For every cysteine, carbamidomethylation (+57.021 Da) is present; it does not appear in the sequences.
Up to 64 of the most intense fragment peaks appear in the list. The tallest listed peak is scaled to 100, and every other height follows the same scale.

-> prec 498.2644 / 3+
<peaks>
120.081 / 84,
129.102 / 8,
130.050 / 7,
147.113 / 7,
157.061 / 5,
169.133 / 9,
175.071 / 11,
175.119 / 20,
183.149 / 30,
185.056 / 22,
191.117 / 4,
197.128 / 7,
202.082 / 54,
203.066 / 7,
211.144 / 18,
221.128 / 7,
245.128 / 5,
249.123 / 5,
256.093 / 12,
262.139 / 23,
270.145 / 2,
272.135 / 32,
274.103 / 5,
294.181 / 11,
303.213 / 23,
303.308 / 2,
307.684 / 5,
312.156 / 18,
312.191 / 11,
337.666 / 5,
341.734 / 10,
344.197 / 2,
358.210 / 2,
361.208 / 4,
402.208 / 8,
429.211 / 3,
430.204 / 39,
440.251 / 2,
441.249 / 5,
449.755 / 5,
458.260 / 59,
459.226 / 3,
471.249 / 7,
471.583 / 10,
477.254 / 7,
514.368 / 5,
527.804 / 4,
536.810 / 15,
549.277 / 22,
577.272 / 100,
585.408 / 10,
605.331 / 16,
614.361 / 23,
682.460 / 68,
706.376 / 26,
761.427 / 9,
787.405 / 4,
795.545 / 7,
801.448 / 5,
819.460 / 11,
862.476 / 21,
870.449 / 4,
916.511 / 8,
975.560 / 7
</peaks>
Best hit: RN[Deamidated]SAFPLTFPVDK
Assignment confidence: 99%
Other possibilities: -
Elemental formula: C69H105N17O20
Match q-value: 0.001
Residues whose order the peaks leave open: R1-N2, S3-A4
Interpreted peaks: {"147.113": "y1", "262.139": "y2", "361.208": "y3", "458.260": "y4", "605.331": "y5", "706.376": "y6", "819.460": "y7", "916.511": "y8", "272.135": "b2", "430.204": "b4", "577.272": "b5", "337.666": "b6++", "787.405": "b7", "129.102": "y1-H2O", "440.251": "y4-H2O", "801.448": "y7-H2O", "449.755": "y8-H2O++", "870.449": "b8-H2O", "402.208": "a4", "549.277": "a5", "169.133": "int(PV-CO)", "175.071": "int(N[Deamidated]S-CO)", "183.149": "int(PL-CO)", "185.056": "int(N[Deamidated]S-H2O)", "197.128": "int(PV)", "203.066": "int(N[Deamidated]S)", "211.144": "int(PL)", "221.128": "int(TF-CO)", "245.128": "int(FP)", "249.123": "int(TF)", "256.093": "int(N[Deamidated]SA-H2O)", "274.103": "int(N[Deamidated]SA)", "294.181": "int(PLT-H2O)", "312.156": "int(PVD)", "312.191": "int(PLT)", "344.197": "int(FPV)", "358.210": "int(FPL)", "459.226": "int(FPVD)", "120.081": "immonium F"}

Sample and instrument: The protein sample was treated with trypsin for digestion. The measurements were made on Q Exactive HF.